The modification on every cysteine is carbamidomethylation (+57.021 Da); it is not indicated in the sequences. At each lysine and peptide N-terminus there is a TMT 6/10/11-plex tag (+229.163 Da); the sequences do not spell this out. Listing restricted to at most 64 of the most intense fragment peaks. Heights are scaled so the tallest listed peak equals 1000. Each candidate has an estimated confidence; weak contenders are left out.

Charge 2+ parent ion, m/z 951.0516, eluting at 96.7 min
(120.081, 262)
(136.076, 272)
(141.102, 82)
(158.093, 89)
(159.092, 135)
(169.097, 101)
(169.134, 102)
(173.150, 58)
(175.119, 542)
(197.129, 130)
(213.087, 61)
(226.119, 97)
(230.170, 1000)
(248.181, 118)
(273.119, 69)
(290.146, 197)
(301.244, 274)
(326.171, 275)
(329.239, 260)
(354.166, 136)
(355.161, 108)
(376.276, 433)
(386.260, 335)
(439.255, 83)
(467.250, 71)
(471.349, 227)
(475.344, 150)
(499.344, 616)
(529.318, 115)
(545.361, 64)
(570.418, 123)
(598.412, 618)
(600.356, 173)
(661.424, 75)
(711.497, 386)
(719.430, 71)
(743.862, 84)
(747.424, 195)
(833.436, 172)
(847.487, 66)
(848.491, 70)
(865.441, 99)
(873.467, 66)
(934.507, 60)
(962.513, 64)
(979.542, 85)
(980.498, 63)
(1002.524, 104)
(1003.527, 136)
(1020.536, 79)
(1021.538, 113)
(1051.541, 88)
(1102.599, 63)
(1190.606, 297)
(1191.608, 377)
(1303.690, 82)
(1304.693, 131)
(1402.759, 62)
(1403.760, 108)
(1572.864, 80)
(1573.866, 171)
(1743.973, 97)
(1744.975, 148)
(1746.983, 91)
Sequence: VGLVIPVEISVFEDR
Posterior probability: 99%
Other possibilities: -
Modifications: only the fixed ones | Elemental formula: C85[13C]4H146N19[15N]O25 | Mass error: +0.7 ppm | Share of listed intensity explained: 60% | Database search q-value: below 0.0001 | Neutral mass: 1900.089 Da | Order not shown by the fragments: P6-E8, I9-E13
Labelled peaks:
- F immonium, 120.081
- y1-NH3, 158.093
- internal PV-CO, 169.134
- y1, 175.119
- internal PV, 197.129
- whole tag, 230.170
- y2-NH3, 273.119
- y2, 290.146
- a1, 301.244
- internal PVE, 326.171
- b1, 329.239
- b2, 386.260
- internal IPVE, 439.255
- a3, 471.349
- b3, 499.344
- a4, 570.418
- b4, 598.412
- b5, 711.497
- y7, 865.441
- y10, 1190.606
- y10 iso1, 1191.608
- y11, 1303.690
- y11 iso1, 1304.693
- y12, 1402.759
- y14, 1572.864

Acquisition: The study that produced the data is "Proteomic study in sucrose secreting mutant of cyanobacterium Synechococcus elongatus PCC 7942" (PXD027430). Source species: Synechococcus elongatus PCC 7942 = FACHB-805. Proteomic analysis of a Synechococcus elongatus PCC 7942 strain engineered for inducible sucrose secretion, to see how sucrose export changes the proteome. Samples were TMT-labelled and pooled, so the single run holds several conditions mixed together. Sample details: strain: PCC 7942. Proteolysis: trypsin. Mass spectrometer used: Q Exactive HF.